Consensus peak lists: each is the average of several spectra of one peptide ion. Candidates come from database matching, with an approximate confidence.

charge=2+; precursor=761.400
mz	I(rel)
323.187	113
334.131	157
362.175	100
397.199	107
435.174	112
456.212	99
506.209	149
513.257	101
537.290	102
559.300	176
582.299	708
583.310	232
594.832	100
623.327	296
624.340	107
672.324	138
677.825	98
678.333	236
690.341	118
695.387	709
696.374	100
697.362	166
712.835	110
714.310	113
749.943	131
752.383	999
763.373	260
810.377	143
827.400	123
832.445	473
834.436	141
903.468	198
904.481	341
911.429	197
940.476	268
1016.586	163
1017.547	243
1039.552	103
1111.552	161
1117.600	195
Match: EFGATLAHLHAQAR
Chance of being right: 99%
Next best: -
PTMs: none
Matched intensity: 63%
Residues whose order the peaks leave open: E1-F2, H10-R14
Assignments:
mz,ion
582.299,y5
695.387,y6
832.445,y7
903.468,y8
1016.586,y9
1117.600,y10
559.300,y10^2+
594.832,y11^2+
623.327,y12^2+
334.131,b3
506.209,b5
690.341,b7
827.400,b8
940.476,b9
678.333,y6-NH3
672.324,b7-H2O
752.383,prec-H2O^2+
583.310,y5 isotope

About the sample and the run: The sample comes from Zea mays. Fragmentation was done with CID.